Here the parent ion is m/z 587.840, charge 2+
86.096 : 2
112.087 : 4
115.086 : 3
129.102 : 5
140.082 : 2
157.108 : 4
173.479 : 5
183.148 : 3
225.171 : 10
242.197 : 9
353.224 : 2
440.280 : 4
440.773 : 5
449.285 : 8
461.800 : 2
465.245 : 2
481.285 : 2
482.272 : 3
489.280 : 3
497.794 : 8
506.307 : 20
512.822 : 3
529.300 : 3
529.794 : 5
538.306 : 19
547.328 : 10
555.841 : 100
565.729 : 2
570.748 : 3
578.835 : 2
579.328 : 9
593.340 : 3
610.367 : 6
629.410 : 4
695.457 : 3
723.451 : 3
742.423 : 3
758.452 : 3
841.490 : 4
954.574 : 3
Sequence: RIM(+15.99)EKIRNV (strong)
PTMs: oxidation on M3 | Chemical formula: C49H91N17O14S | Calculated monoisotopic mass: 1173.6652 Da | Explained intensity: 53% | Cleavages seen: 3 of 8 | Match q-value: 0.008 | From protein: Schlafen family member 5 (SLFN5, Q08AF3) | Observed mass: 1173.665 Da
Peak assignments: 86.096 = imm(L/I); 112.087 = imm(R-NH3); 242.197 = a(2); 482.272 = b(4)-CH4SO; 529.300 = b(8)++; 555.841 = precursor-CH4SO++; 578.835 = precursor-H2O++; 579.328 = precursor-NH3++; 610.367 = b(5)-CH4SO; 629.410 = y(5); 723.451 = b(6)-CH4SO; 758.452 = y(6); 841.490 = y(7)-CH4SO; 954.574 = y(8)-CH4SO

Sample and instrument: Sample from Homo sapiens. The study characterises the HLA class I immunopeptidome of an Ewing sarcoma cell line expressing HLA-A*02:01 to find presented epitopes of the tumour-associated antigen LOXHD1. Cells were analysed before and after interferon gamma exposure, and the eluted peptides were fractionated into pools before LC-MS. Conditions of this sample: run type: fraction series; strain: SK-N-MC expressing HLA-A*02:01; material: cells; health: Ewing sarcoma; treatment: interferon gamma; dose: 100 IU/mL; time: 24 h; extract: HLA class I peptides (bb7.2 immunoprecipitation); fraction: 5. Digestion enzyme: none used. Spectra were acquired by HCD fragmentation; the instrument was Orbitrap Fusion.